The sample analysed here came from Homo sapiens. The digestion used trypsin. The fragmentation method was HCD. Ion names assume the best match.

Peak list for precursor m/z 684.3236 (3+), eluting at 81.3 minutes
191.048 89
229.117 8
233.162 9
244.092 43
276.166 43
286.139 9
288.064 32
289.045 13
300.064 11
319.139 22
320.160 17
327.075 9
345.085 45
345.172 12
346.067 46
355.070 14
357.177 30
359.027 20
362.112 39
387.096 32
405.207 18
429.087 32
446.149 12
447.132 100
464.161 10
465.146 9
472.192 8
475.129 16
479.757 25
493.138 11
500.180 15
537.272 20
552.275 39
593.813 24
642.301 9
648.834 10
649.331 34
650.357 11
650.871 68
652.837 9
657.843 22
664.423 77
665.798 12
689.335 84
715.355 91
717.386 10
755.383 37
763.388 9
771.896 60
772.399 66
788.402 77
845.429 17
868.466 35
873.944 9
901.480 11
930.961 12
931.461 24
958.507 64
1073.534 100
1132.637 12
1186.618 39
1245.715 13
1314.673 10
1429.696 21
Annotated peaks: 276.166: y2, 405.207: y3, 552.275: y4, 689.335: y5, 345.172: y5 2+, 788.402: y6, 901.480: y7, 958.507: y8, 479.757: y8 2+, 1073.534: y9, 537.272: y9 2+, 1186.618: y10, 593.813: y10 2+, 1314.673: y11, 657.843: y11 2+, 1429.696: y12, 715.355: y12 2+, 771.896: y13 2+, 845.429: y14 2+, 873.944: y15 2+, 930.961: y16 2+, 191.048: b1, 362.112: b3, 648.834: y11-H2O 2+, 649.331: y11-NH3 2+, 763.388: y13-NH3 2+, 288.064: b2-NH3, 345.085: b3-NH3, 229.117: internal ID, 244.092: internal DQ, 286.139: internal IDG, 319.139: internal NGF, 357.177: internal IDQ, 772.399: y13 2+ isotope, 931.461: y16 2+ isotope
What it could be:
#1 [+43.0058]-M[+15.9949]NGFIDQIDGIVHFETR	99%
Modified residues: carbamylation on the N-terminus and oxidation on M1 | Formula: C89H135N25O29S | Precursor error: -4.3 ppm | Matched intensity: 65% | Observed mass: 2049.949 Da | Stretches of unproven order: T16-R17